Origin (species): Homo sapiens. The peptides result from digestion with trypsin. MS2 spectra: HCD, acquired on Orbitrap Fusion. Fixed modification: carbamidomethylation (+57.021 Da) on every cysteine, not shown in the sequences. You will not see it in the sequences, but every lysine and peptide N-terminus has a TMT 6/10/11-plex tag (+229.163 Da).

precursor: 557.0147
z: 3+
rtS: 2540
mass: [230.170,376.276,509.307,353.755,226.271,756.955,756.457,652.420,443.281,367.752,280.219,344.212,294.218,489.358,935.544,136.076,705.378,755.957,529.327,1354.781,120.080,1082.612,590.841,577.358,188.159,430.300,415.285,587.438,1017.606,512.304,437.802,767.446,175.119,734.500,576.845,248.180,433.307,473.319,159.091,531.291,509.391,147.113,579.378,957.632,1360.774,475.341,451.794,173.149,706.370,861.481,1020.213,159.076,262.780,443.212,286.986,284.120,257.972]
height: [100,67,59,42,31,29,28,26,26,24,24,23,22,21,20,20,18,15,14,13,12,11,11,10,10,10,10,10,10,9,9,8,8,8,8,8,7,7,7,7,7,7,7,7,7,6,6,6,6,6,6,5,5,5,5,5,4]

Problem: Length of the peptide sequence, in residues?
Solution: Length: 8 residues.

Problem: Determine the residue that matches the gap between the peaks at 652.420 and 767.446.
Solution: The gap equals 115.026 and corresponds to aspartate (D), which has a residue mass of 115.027.

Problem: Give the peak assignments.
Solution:
- y1 +K, 376.276
- y2 +I, 489.358
- y3 +Y, 652.420
- y4 +D, 767.446
- y6 +PA, 935.544
- y7 +F, 1082.612
- b1 +K, 587.438
- b1(2+), 294.218
- b2 +F, 734.500
- b2(2+), 367.752
- b4(2+) +PA, 451.794
- b5 +D, 1017.606
- b5(2+), 509.307
- b6(2+) +Y, 590.841
- b4-17(2+), 443.281
- imm(F), 120.080
- imm(Y), 136.076
- tag ion, 230.170

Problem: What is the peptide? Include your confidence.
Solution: KFPADYIK (very strong)

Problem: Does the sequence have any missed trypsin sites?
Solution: Count: 1. Location: after K1.

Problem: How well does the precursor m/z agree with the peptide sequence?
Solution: A theoretical m/z of 557.0146 puts the error at +0.2 ppm.